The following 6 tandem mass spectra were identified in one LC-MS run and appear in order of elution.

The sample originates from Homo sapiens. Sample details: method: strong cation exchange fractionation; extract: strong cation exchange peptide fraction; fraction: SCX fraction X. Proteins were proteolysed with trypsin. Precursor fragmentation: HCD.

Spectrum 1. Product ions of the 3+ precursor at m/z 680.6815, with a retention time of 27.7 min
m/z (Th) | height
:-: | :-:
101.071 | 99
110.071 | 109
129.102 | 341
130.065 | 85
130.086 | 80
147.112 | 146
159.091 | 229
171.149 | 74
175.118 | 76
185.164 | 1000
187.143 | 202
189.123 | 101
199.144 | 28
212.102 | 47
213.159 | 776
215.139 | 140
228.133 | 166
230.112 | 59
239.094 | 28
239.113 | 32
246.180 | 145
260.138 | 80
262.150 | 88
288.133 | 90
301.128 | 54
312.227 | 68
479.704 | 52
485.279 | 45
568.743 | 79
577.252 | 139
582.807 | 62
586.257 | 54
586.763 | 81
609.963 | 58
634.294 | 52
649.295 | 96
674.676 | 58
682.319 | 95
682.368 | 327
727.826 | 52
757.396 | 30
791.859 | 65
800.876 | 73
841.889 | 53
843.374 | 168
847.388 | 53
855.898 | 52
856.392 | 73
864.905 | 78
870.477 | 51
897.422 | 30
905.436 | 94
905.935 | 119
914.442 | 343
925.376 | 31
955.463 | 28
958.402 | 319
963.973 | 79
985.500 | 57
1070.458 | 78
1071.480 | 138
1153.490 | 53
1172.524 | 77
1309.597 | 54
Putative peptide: IVVQKYHTIN[+0.9840]GHNC[+57.0215]EVK
Reliability: 99%
Modifications: deamidation on N10 and carbamidomethylation on C14
Formula: C89H142N26O27S
Protein match: Heterogeneous nuclear ribonucleoprotein A3 (HNRNPA3, P51991)
Peak identities: 101.071 [imm Q], 110.071 [imm H], 129.102 [y(1)-H2O], 130.086 [y(1)-NH3], 147.112 [y(1)], 171.149 [int. VV-CO], 185.164 [a(2)], 187.143 [int. TI-CO], 199.144 [int. VV], 213.159 [b(2)], 215.139 [int. TI], 228.133 [int. VQ], 239.113 [int. HT], 246.180 [y(2)], 301.128 [int. YH], 312.227 [b(3)], 479.704 [y(8)²⁺], 485.279 [b(8)²⁺], 609.963 [y(15)³⁺], 649.295 [y(5)], 674.676 [prec-H2O³⁺], 727.826 [y(12)-H2O²⁺], 800.876 [y(13)²⁺], 843.374 [y(7)], 855.898 [y(14)-H2O²⁺], 856.392 [y(14)-NH3²⁺], 864.905 [y(14)²⁺], 905.436 [y(15)-H2O²⁺], 905.935 [y(15)-NH3²⁺], 914.442 [y(15)²⁺], 955.463 [y(16)-NH3²⁺], 958.402 [y(8)], 963.973 [y(16)²⁺], 1071.480 [y(9)], 1172.524 [y(10)], 1309.597 [y(11)]

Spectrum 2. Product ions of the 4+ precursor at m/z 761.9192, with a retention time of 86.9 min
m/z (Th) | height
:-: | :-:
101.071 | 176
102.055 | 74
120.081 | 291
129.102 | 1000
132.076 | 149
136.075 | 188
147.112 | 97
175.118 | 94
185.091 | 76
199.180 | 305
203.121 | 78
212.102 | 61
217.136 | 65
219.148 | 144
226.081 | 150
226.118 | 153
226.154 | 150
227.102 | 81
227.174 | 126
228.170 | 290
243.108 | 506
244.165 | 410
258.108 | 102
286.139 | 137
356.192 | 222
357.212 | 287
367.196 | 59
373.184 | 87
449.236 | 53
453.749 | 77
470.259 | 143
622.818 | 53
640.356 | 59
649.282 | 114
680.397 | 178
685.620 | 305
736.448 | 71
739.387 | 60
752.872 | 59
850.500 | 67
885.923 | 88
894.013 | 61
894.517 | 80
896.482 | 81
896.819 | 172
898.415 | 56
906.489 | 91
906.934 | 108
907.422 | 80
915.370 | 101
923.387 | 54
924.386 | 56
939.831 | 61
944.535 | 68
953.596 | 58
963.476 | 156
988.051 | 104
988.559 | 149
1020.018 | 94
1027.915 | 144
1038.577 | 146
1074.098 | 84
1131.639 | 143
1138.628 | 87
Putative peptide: VKEPSVQEATSTSDILKVPKPEPIPEPK at M+1
Reliability: 90%
Modifications: none
Formula: C136H227N33O45
Protein match: Serine/arginine repetitive matrix protein 1 (SRRM1, Q8IYB3)
Peak identities: 101.071 [imm Q], 102.055 [imm E], 129.102 [y(1)-H2O], 147.112 [y(1)], 226.154 [y(2)-H2O], 228.170 [b(2)], 244.165 [y(2)], 357.212 [b(3)], 449.236 [b(8)²⁺], 453.749 [y(8)²⁺], 470.259 [y(4)], 680.397 [y(6)], 736.448 [y(13)²⁺], 850.500 [y(15)²⁺], 894.013 [y(16)²⁺], 894.517 [y(16)²⁺+i], 896.482 [y(25)³⁺], 896.819 [y(25)³⁺+i], 906.489 [y(8)], 944.535 [y(17)²⁺], 988.051 [y(18)²⁺], 988.559 [y(18)²⁺+i], 1038.577 [y(19)²⁺], 1074.098 [y(20)²⁺], 1131.639 [y(10)], 1138.628 [y(21)²⁺]

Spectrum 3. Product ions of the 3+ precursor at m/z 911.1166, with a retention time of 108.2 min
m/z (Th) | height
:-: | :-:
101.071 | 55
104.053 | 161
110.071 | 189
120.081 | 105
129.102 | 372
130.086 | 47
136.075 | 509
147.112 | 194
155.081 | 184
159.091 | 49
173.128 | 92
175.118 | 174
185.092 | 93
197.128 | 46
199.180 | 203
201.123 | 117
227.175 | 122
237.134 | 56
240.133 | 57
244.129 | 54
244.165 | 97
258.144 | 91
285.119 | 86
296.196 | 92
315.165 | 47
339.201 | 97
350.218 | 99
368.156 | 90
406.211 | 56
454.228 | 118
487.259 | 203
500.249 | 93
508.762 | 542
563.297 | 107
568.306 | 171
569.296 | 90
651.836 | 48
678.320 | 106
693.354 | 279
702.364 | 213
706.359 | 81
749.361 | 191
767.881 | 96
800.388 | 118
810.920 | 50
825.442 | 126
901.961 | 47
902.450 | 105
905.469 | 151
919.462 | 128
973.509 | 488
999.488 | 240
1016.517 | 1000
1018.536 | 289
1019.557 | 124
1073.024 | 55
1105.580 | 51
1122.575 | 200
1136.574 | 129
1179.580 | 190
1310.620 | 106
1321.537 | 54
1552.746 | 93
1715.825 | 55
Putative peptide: KDLYANTVLSGGTTMYPGIADRMQ[+0.9840]K
Reliability: 90%
Modifications: deamidation on Q24
Formula: C118H191N31O39S2
Peak identities: 104.053 [imm M], 129.102 [y(1)-H2O], 130.086 [y(1)-NH3], 136.075 [imm Y], 147.112 [y(1)], 155.081 [int. PG], 173.128 [int. TV-CO], 201.123 [int. TV], 244.129 [b(2)], 258.144 [y(2)-H2O], 315.165 [int. NTV], 339.201 [b(3)-H2O], 454.228 [int. PGIAD], 500.249 [y(9)-NH3²⁺], 508.762 [y(9)²⁺], 563.297 [y(4)], 651.836 [b(13)-H2O²⁺], 678.320 [y(5)], 702.364 [b(14)-H2O²⁺], 749.361 [y(6)], 767.881 [b(15)-H2O²⁺], 905.469 [b(8)], 919.462 [y(8)], 999.488 [y(9)-NH3], 1016.517 [y(9)], 1105.580 [b(10)], 1179.580 [y(10)], 1310.620 [y(11)], 1715.825 [b(16)]

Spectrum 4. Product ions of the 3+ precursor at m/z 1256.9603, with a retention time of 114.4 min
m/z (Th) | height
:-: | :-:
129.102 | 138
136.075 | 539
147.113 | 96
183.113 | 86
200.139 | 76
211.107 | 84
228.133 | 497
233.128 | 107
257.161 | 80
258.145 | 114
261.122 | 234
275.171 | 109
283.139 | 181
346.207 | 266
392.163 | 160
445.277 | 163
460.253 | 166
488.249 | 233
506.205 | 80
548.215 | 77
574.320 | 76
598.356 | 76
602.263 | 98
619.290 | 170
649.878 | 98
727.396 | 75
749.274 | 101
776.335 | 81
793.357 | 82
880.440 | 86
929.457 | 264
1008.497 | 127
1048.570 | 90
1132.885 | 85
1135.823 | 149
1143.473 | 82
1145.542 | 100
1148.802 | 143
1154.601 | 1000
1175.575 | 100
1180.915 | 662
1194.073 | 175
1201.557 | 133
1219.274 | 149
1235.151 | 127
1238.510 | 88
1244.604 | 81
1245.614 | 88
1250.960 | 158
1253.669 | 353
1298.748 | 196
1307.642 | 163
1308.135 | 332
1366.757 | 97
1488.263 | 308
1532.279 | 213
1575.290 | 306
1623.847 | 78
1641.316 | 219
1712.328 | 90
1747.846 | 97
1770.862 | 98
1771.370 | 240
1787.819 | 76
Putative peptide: INPYMSSPC[+57.0215]HIEMILTEKEQIVPKPEEEVAQK at M+1
Reliability: 90%
Modifications: carbamidomethylation on C9
Formula: C165H267N41O53S3
Protein match: Large ribosomal subunit protein uL22 (RPL17, P18621)
Peak identities: 129.102 [y(1)-H2O], 136.075 [imm Y], 147.113 [y(1)], 200.139 [a(2)], 211.107 [b(2)-NH3], 228.133 [b(2)], 233.128 [int. PY-CO], 257.161 [y(2)-H2O], 258.145 [y(2)-NH3], 261.122 [int. PY], 275.171 [y(2)], 346.207 [y(3)], 392.163 [int. PYM], 445.277 [y(4)], 460.253 [a(4)], 488.249 [b(4)], 506.205 [int. NPYM], 574.320 [y(5)], 602.263 [b(5)-NH3], 619.290 [b(5)], 776.335 [b(7)-NH3], 793.357 [b(7)], 929.457 [y(8)], 1154.601 [y(10)], 1180.915 [y(30)³⁺], 1201.557 [b(20)²⁺], 1250.960 [prec-NH3³⁺], 1253.669 [y(11)], 1307.642 [b(22)²⁺], 1308.135 [b(22)²⁺+i], 1366.757 [y(12)], 1488.263 [y(25)²⁺], 1575.290 [y(27)²⁺], 1623.847 [y(14)], 1770.862 [y(30)²⁺], 1771.370 [y(30)²⁺+i]

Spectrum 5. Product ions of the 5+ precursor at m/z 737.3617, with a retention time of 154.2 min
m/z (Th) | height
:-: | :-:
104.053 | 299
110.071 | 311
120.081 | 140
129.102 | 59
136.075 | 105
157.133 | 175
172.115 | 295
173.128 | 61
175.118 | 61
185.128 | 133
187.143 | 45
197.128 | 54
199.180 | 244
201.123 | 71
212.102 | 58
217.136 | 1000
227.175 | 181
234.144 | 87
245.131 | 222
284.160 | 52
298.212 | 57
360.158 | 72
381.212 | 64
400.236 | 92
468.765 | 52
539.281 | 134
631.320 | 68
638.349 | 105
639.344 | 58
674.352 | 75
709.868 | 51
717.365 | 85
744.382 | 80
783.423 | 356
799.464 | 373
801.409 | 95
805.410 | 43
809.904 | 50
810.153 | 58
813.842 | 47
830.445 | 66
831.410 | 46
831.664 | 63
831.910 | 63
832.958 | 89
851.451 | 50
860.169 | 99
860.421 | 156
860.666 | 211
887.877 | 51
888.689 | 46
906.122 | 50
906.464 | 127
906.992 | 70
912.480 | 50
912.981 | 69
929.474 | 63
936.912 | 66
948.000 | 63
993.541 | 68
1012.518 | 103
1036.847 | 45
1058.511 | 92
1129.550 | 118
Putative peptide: MLDSGADYLHLDVMDGHFVPNITFGHPVVESLR at M+1
Reliability: 90%
Modifications: none
Formula: C165H249N43O49S2
Peak identities: 104.053 [imm M], 110.071 [imm H], 120.081 [imm F], 136.075 [imm Y], 173.128 [int. SL-CO], 175.118 [y(1)], 197.128 [int. VP], 201.123 [int. SL], 212.102 [int. PN], 217.136 [a(2)], 245.131 [b(2)], 360.158 [b(3)], 400.236 [y(7)²⁺], 468.765 [y(8)²⁺], 783.423 [y(14)²⁺], 799.464 [y(7)], 832.958 [y(15)²⁺], 906.122 [y(24)³⁺], 906.464 [y(24)³⁺+i], 993.541 [y(9)]

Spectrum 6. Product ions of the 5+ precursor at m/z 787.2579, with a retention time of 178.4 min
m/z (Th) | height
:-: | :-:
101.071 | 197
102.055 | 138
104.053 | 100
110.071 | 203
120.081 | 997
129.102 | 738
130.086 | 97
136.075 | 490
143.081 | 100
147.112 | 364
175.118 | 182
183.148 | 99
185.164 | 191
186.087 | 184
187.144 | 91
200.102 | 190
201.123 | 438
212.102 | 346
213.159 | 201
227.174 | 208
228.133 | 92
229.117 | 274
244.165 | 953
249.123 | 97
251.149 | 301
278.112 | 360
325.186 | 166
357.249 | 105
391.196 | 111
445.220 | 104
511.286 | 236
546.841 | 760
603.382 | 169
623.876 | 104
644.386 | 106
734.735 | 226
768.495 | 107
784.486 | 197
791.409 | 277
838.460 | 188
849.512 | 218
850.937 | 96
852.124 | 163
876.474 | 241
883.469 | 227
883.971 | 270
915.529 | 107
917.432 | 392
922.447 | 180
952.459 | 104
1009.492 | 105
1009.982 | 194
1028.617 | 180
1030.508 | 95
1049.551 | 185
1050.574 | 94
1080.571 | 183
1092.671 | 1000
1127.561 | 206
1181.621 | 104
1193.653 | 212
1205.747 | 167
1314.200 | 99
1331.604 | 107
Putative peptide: HLQLAVRNDEELNKLLGGVTIAQGGVLPNIQAVLLPK at M+1
Reliability: 85%
Modifications: none
Formula: C176H300N50O51
Protein match: Histone H2A type 2-B (H2AC21, Q8IUE6)
Peak identities: 101.071 [imm Q], 102.055 [imm E], 110.071 [imm H], 129.102 [y(1)-H2O], 130.086 [y(1)-NH3], 147.112 [y(1)], 228.133 [int. LGG], 244.165 [y(2)], 251.149 [b(2)], 325.186 [int. LPN], 357.249 [y(3)], 546.841 [y(10)²⁺], 603.382 [y(11)²⁺], 644.386 [b(6)-H2O], 768.495 [y(7)], 838.460 [b(23)³⁺], 876.474 [b(25)³⁺], 1050.574 [b(19)²⁺], 1092.671 [y(10)], 1205.747 [y(11)], 1314.200 [b(25)²⁺]